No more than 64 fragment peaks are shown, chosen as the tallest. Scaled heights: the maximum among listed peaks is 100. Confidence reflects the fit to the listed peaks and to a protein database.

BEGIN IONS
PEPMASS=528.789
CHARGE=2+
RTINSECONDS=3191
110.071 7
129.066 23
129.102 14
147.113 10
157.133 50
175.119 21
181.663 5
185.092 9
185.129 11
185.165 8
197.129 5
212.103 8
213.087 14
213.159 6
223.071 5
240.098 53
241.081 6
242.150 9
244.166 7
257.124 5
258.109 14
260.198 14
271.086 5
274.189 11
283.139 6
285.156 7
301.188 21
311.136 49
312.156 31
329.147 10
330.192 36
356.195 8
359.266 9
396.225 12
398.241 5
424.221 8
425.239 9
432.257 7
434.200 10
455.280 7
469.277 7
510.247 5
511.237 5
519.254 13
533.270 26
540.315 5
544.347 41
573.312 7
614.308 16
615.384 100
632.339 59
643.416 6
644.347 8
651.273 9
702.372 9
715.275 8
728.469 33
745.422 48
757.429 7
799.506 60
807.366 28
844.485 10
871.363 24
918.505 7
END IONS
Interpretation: DPVIVVSGDR
Confidence in the match: confident, 99%
Other contenders: none close
Elemental formula: C45H77N13O16; Backbone bonds with an ion: 6 of 9; Source protein: 5'-3' exonuclease (Rv2090, P9WNU3); Position in protein: 138-147; Organism: Mycobacterium tuberculosis
Interpreted peaks: y6 at 632.339, y7 at 745.422, b3 at 312.156, y5 at 533.270, y1 at 175.119, b2 at 213.087, y8 at 844.485, y4 at 434.200, a2 at 185.092, b4 at 425.239
Likely co-fragmented peptide: EQAIAGQVLK (2+, m/z 528.81): y1 at 147.113, b2 at 258.109, y2 at 260.198, b3 at 329.147, y3 at 359.266, y5 at 544.347, y6 at 615.384, y7 at 728.469, y8 at 799.506

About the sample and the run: Organism: Mycobacterium tuberculosis H37Rv. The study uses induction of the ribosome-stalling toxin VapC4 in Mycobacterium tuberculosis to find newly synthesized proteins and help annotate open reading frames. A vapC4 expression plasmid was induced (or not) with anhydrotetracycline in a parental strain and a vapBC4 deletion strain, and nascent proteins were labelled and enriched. Enzyme used for proteolysis: trypsin. The instrument in this experiment was Orbitrap Eclipse.